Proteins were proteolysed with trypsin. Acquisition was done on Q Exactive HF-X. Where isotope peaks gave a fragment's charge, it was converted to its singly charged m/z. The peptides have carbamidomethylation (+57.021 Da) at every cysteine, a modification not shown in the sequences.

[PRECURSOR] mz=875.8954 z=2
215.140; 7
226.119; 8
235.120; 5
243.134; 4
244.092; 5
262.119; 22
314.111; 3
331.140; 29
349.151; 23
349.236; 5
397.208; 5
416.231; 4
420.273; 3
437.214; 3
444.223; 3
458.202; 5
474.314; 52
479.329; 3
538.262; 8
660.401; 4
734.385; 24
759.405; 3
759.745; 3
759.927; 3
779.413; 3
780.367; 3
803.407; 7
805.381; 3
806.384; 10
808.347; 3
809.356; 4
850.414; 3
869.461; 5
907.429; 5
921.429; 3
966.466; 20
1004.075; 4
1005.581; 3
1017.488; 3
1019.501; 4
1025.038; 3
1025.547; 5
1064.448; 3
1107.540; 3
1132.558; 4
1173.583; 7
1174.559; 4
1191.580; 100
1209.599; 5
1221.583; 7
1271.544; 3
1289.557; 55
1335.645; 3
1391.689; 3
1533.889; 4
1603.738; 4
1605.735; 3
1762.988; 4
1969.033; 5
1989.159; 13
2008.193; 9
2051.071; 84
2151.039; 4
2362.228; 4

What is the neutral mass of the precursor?
Using (m/z − 1.00728) × 2, the mass is 1749.776 Da.

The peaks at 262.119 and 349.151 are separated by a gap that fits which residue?
The step is 87.032; serine (S) has residue mass 87.032 and matches it.

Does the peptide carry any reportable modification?
Yes: phosphorylation on S8.

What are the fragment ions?
226.119 = int. PQ | 262.119 = b_2+ | 331.140 = b_3-H2O+ | 349.151 = b_3+ | 437.214 = y_3+ | 444.223 = b_4-H2O+ | 538.262 = y_4+ | 734.385 = y_6+ | 803.407 = y_7-H3PO4+ | 850.414 = b_7+ | 966.466 = y_8-H3PO4+ | 1064.448 = y_8+ | 1191.580 = y_10-H3PO4+ | 1271.544 = y_10-H2O+ | 1289.557 = y_10+ | 1391.689 = y_12-H3PO4+

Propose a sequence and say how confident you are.
FNSLPQYS[+79.9663]PVTFDR (prob. 99%)

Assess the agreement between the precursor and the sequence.
The calculated m/z equals 875.8955; accordingly, the error equals -0.1 ppm.

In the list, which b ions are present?
b2, b3 and b7.